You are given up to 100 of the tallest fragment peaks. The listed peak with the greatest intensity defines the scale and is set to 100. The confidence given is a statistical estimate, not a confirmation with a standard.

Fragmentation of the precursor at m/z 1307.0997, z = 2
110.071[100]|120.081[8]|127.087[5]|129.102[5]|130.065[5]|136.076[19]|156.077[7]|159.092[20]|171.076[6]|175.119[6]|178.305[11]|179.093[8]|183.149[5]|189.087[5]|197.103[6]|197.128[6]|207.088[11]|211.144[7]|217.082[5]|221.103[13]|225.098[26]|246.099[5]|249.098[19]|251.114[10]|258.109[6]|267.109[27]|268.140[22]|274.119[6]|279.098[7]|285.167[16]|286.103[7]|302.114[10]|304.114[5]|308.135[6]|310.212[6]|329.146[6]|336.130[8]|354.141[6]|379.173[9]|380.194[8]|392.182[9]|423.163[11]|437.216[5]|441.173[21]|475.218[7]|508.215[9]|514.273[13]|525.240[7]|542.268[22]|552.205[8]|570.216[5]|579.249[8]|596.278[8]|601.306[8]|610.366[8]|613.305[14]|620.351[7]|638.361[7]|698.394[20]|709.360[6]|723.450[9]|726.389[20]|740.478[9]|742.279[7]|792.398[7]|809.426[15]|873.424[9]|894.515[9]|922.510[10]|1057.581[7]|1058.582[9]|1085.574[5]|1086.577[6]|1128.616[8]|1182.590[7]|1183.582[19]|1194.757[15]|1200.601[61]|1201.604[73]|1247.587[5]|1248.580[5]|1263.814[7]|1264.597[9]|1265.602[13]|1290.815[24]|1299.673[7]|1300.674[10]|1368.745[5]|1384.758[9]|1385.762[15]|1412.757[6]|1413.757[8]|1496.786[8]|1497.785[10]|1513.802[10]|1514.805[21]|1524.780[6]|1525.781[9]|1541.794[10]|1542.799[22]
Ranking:
#1 QRQEALM[Oxidation]LYDVLEHSTDWDTF	moderate, 80%
#2 something else	very low, 20%
Observed mass: 2612.185 Da
Fragment annotation: imm. H (110.071) | imm. F (120.081) | imm. Y (136.076) | imm. W (159.092) | b2-NH3 (268.140) | b2 (285.167) | int STD-H2O (286.103) | int STD (304.114) | int QEA (329.146) | int EHS-H2O (336.130) | int EHS (354.141) | int LEH (380.194) | int LYD (392.182) | int HSTD (441.173) | a4 (514.273) | b4-NH3 (525.240) | b4 (542.268) | b5-NH3 (596.278) | b5 (613.305) | a6 (698.394) | b6-NH3 (709.360) | b6 (726.389) | b7-CH4SO (809.426) | b7 (873.424) | b8-CH4SO (922.510) | b9-CH4SO (1085.574) | b9-CH4SO iso1 (1086.577) | b10-CH4SO (1200.601) | b10-CH4SO iso1 (1201.604) | b10 (1264.597) | b10 iso1 (1265.602) | b11-CH4SO (1299.673) | b11-CH4SO iso1 (1300.674) | b12-CH4SO (1412.757) | b12-CH4SO iso1 (1413.757) | b13-CH4SO (1541.794)

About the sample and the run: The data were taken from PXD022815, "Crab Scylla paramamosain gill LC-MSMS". The specimen is from Scylla paramamosain. Protease: trypsin. Peptides were fragmented with HCD and the spectra were recorded on Orbitrap Fusion Lumos.